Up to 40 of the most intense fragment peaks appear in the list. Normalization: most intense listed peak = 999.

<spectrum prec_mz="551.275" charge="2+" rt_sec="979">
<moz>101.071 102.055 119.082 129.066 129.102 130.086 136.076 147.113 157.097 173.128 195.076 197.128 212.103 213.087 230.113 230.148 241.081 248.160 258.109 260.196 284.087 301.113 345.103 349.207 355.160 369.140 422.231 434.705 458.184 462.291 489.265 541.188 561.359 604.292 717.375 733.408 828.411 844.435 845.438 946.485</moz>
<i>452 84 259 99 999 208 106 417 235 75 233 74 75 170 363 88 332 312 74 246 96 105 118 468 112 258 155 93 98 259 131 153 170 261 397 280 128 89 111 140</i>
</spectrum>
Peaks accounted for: y1+ = 147.11, y2+ = 248.16, y3+ = 349.21, y4+ = 462.29, y5+ = 561.36, y7+ = 733.41, b2+ = 241.08, b3+ = 369.14, b5+ = 541.19, y1-H2O+ = 129.10, y1-NH3+ = 130.09, y2-H2O+ = 230.15, y8-NH3+ = 844.44, y8-H2O++ = 422.23, a2+ = 213.09, QGD internal = 301.11, imm Q = 101.07, imm E = 102.06
Proposed sequence: [-17.0265]-QEQGDVLTTK [99%]
Elemental formula: C46H76N12O19; Calculated mass: 1100.5350 Da; Intensity explained: 59%; From protein: VPS10 domain-containing receptor SorCS2 (SORCS2, Q96PQ0); Location: 806-815; Protein's organism: Homo sapiens; Measured neutral mass: 1100.535 Da; Order not fixed by the main ion series: Q1-E2, G4-D5

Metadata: The sample derives from Homo sapiens. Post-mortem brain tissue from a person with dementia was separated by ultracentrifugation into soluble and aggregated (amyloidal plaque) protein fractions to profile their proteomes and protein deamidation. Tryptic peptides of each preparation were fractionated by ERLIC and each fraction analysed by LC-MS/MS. Recorded for this sample: run type: fraction series; material: post-mortem brain tissue; clinical group: dementia; fraction: ERLIC fraction 15. Digestion of the proteins employed trypsin. How were the ions fragmented? By HCD.